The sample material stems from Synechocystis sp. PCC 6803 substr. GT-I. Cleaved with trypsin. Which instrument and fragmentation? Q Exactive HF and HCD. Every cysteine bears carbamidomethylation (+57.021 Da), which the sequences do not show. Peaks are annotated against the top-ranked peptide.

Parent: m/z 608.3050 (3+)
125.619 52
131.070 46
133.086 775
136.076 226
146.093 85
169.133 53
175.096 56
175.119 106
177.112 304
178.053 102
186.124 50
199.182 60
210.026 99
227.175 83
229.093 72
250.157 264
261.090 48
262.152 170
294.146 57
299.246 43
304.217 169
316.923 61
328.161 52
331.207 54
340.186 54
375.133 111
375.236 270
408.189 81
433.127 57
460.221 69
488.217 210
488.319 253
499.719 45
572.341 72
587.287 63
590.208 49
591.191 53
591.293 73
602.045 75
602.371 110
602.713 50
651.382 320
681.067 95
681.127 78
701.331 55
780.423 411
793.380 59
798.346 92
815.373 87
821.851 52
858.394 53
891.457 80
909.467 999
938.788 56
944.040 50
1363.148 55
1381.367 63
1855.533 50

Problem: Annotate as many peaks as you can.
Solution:
175.12 → y1 +R
262.15 → y2 +S
375.24 → y3 +L
488.32 → y4 +L
651.38 → y5 +Y
780.42 → y6 +E
909.47 → y7 +E
261.09 → b2 +ME
375.13 → b3 +N
488.22 → b4 +I
587.29 → b5 +V
701.33 → b6 +N
815.37 → b7 +N
891.46 → y7-H2O
798.35 → b7-NH3
460.22 → a4
199.18 → internal LL-CO
227.18 → internal LL
229.09 → internal NN
328.16 → internal VNN
136.08 → immonium Y

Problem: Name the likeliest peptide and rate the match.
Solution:
* MENIVNNVEEYLLSR: 0.99

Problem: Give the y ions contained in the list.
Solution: y1, y2, y3, y4, y5, y6 and y7.

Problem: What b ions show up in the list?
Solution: b2, b3, b4, b5, b6 and b7.

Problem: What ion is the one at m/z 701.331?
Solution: m/z 701.331 = b6; the first 6 residues (MENIVN), charge 1+.